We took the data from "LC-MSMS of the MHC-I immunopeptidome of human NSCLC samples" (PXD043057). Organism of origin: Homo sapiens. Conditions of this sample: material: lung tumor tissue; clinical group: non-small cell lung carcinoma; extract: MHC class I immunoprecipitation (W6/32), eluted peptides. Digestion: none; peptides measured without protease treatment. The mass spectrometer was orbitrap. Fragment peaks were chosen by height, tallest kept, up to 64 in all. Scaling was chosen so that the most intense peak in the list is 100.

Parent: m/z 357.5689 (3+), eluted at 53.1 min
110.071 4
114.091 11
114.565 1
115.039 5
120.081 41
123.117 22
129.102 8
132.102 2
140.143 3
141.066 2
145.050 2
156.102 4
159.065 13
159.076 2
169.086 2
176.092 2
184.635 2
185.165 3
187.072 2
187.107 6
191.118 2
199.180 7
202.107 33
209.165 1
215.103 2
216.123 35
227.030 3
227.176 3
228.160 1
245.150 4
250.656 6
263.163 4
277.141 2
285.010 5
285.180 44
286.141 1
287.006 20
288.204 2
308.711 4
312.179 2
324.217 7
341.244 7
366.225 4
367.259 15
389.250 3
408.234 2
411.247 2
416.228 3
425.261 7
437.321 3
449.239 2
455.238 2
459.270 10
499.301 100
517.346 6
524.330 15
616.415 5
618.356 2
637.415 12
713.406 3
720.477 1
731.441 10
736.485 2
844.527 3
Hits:
* ILLDVKTRL (90%)
Calculated monoisotopic mass: 1069.6859 Da
Bonds covered: 7 of 8
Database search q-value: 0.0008
Peak labels: 114.091 y1-H2O; 132.102 y1; 199.180 a2; 209.165 b2-H2O; 227.176 b2; 288.204 y2; 308.711 y5²⁺; 366.225 y6²⁺; 389.250 y3; 517.346 y4; 616.415 y5; 731.441 y6; 844.527 y7
Another precursor seems to contribute: FADVLVHRL (3+), giving 425.261 y3; 524.330 y4; 637.415 y5; 736.485 y6